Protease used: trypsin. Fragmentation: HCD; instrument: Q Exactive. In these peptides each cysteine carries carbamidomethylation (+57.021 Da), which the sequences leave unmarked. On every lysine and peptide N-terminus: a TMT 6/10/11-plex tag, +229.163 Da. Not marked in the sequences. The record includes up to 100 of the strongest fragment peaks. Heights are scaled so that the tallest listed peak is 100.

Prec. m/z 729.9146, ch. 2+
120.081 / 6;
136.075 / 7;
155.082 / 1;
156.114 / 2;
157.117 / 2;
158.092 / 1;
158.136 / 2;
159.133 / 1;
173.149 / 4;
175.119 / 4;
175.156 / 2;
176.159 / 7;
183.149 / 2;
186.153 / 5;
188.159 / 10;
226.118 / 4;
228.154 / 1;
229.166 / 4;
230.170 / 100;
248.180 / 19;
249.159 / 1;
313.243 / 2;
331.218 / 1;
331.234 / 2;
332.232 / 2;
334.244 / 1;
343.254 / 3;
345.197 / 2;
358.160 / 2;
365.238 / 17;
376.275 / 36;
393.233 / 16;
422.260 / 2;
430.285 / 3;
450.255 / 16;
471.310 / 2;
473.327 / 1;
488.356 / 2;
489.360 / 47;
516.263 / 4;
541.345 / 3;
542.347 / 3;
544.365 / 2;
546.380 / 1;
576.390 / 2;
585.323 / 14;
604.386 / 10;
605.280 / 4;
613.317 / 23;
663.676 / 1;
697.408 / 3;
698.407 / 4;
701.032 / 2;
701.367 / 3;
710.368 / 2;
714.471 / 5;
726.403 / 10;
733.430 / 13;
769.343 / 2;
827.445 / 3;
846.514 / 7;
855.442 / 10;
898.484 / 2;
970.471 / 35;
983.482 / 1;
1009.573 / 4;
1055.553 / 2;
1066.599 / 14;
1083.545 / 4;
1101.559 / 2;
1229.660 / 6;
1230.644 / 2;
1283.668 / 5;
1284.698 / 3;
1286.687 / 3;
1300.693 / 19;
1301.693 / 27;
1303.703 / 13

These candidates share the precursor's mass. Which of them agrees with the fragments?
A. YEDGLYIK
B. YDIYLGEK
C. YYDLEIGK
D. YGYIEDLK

The answer is D, YGYIEDLK. Series b and y, matched ions: 6 for A, 4 for B, 5 for C and 14 for D.

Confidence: very high, 99%
Annotation: [(136.075, "Y immonium"), (230.170, "cleaved tag"), (358.160, "int(IED)"), (365.238, "a1"), (376.275, "y1"), (393.233, "b1"), (422.260, "a2"), (450.255, "b2"), (489.360, "y2"), (585.323, "a3"), (604.386, "y3"), (613.317, "b3"), (698.407, "a4"), (726.403, "b4"), (733.430, "y4"), (827.445, "a5"), (846.514, "y5"), (855.442, "b5"), (970.471, "b6"), (1009.573, "y6"), (1055.553, "a7"), (1066.599, "y7"), (1083.545, "b7")]